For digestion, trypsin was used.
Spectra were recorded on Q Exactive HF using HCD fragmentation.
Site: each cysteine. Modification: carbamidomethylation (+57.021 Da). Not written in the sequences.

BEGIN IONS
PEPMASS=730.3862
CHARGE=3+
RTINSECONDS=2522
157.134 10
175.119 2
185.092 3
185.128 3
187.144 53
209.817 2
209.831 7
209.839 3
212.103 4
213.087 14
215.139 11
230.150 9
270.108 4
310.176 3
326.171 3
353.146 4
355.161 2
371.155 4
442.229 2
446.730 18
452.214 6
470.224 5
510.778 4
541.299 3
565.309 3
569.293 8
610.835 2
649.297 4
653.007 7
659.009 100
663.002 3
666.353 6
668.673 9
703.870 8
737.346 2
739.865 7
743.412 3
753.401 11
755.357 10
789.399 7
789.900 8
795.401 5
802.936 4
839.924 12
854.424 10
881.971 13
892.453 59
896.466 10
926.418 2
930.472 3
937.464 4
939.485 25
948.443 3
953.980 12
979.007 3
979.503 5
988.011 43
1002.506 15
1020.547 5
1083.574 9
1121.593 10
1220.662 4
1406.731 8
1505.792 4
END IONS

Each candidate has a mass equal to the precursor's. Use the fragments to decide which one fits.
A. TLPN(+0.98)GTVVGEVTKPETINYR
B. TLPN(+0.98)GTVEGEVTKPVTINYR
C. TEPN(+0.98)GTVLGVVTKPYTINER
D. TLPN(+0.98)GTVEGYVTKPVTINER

A. Totals of matched b and y ions: 20 for A, 10 for B, 9 for C and 8 for D.

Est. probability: 99%
Assigned peaks: 175.12 = y1 | 565.31 = y4 | 666.35 = y5 | 795.40 = y6 | 892.45 = y7 | 446.73 = y7^2 | 1020.55 = y8 | 510.78 = y8^2 | 1121.59 = y9 | 1220.66 = y10 | 610.84 = y10^2 | 1406.73 = y12 | 703.87 = y12^2 | 1505.79 = y13 | 753.40 = y13^2 | 802.94 = y14^2 | 881.97 = y16^2 | 939.49 = y17^2 | 988.01 = y18^2 | 659.01 = y18^3 | 215.14 = b2 | 930.47 = y17-H2O^2 | 979.01 = y18-H2O^2 | 979.50 = y18-NH3^2 | 187.14 = a2 | 185.09 = internal PN(+0.98)-CO | 213.09 = internal PN(+0.98) | 230.15 = internal TK | 270.11 = internal PN(+0.98)G | 326.17 = internal LPN(+0.98) | 371.16 = internal PN(+0.98)GT | 470.22 = internal PN(+0.98)GTV | 569.29 = internal PN(+0.98)GTVV